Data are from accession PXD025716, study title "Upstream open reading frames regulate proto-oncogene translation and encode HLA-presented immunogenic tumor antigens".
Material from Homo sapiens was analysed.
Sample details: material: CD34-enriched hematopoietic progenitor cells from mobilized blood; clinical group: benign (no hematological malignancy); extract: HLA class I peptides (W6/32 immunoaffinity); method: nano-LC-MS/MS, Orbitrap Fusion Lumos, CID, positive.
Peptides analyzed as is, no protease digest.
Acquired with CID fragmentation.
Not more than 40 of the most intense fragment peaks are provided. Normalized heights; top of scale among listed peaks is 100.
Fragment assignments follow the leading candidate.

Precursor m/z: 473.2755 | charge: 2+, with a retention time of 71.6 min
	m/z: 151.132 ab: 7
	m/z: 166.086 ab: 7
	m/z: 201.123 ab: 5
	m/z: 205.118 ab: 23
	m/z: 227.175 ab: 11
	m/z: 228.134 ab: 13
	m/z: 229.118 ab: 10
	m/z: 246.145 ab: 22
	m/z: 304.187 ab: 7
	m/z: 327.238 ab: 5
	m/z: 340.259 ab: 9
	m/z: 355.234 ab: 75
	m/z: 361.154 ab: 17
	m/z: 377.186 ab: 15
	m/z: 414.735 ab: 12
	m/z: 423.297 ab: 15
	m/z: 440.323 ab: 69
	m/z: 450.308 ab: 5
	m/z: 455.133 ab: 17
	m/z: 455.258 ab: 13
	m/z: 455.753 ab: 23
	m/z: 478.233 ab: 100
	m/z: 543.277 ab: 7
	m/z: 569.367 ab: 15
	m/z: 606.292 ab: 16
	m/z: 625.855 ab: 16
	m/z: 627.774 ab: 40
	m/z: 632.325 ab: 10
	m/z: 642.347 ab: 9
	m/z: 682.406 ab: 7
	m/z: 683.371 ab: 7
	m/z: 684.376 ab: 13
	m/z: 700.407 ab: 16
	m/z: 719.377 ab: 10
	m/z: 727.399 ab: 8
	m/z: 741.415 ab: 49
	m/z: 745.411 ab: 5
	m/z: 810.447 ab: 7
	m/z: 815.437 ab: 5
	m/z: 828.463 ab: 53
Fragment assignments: 246.145: y(2) +QV, 377.186: y(3) +M, 478.233: y(4) +T, 606.292: y(6) +GA, 719.377: y(7) +I, 227.175: b(2) +LL, 340.259: b(3) +I, 569.367: b(6) +GAT, 700.407: b(7) +M, 828.463: b(8) +Q, 228.134: y(2)-H2O, 229.118: y(2)-NH3, 815.437: y(8)-NH3, 450.308: b(5)-H2O, 810.447: b(8)-H2O, 355.234: internal LIGA, 361.154: internal TMQ
Leading candidate: LLIGATMQV [0.99]
PTMs: none | Calculated mass: 944.5365 Da | Error: -0.0 ppm | Share of listed intensity explained: 52% | Species: Homo sapiens | Order not fixed by the main ion series: G4-A5
Probable second peptide in the scan: SLLGGDVVSV (2+), giving 201.123: b(2), 205.118: y(2), 304.187: y(3), 543.277: b(6), 632.325: y(7), 642.347: b(7), 741.415: b(8), 745.411: y(8)